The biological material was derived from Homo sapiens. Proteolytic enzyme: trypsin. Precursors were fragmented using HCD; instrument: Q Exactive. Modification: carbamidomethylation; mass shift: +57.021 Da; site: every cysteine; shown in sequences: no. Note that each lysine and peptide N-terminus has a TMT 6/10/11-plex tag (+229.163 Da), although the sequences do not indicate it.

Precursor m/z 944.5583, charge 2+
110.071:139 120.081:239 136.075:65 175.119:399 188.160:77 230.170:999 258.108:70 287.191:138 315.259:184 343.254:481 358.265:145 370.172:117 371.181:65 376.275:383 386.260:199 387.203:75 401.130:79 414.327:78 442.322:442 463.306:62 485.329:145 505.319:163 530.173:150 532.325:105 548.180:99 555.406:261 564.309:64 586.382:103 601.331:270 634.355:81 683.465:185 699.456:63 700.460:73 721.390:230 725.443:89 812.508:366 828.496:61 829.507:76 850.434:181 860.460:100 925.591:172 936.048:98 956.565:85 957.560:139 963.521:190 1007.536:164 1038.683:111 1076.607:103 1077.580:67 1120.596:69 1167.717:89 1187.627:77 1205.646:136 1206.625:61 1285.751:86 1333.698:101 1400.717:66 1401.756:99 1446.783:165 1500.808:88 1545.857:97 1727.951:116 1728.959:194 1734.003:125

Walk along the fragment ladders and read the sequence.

The 2+ precursor ion, m/z 944.5583, has neutral mass 1887.102 Da.

y ladder, starting at 19.018 for water plus a proton, read from the C-terminus:
y1 376.275: +357.257 = K(+229.16)
y2 505.319: +129.044 = E
y3 634.355: +129.036 = E
y4 721.390: +87.035 = S
y5 850.434: +129.044 = E
y6 963.521: +113.087 = L/I
y7 1076.607: +113.086 = L/I
y8 1205.646: +129.039 = E
y9 1333.698: +128.052 = Q
y10 1446.783: +113.085 = L/I
y11 1545.857: +99.074 = V
Taking the last y ion from MH+ leaves 342.25 = L/I with the terminal +229.16

b series, N-terminal end first, starting from the mass of a proton (1.007):
b1 343.254: +342.247 = L/I with the terminal +229.16
b2 442.322: +99.068 = V
b3 555.406: +113.084 = L/I
b4 683.465: +128.059 = Q
b5 812.508: +129.043 = E
b6 925.591: +113.083 = L/I
b7 1038.683: +113.092 = L/I
b8 1167.717: +129.034 = E

It matches LVLQEILESEEK, which is 1887.097 Da by calculation. Caveat: nothing in these steps tells L from I.

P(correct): 99%
What each peak is: y(1) +K at 376.275, y(2) +E at 505.319, y(3) +E at 634.355, y(4) +S at 721.390, y(5) +E at 850.434, y(6) +L at 963.521, y(7) +I at 1076.607, y(8) +E at 1205.646, y(9) +Q at 1333.698, y(10) +L at 1446.783, y(11) +V at 1545.857, b(1) +L at 343.254, b(2) +V at 442.322, b(3) +L at 555.406, b(4) +Q at 683.465, b(5) +E at 812.508, b(6) +I at 925.591, b(7) +L at 1038.683, b(8) +E at 1167.717, y(1)-H2O at 358.265, y(8)-H2O at 1187.627, a(1) at 315.259, a(2) at 414.327, precursor-NH3^2 at 936.048, internal QE at 258.108, tag ion at 230.170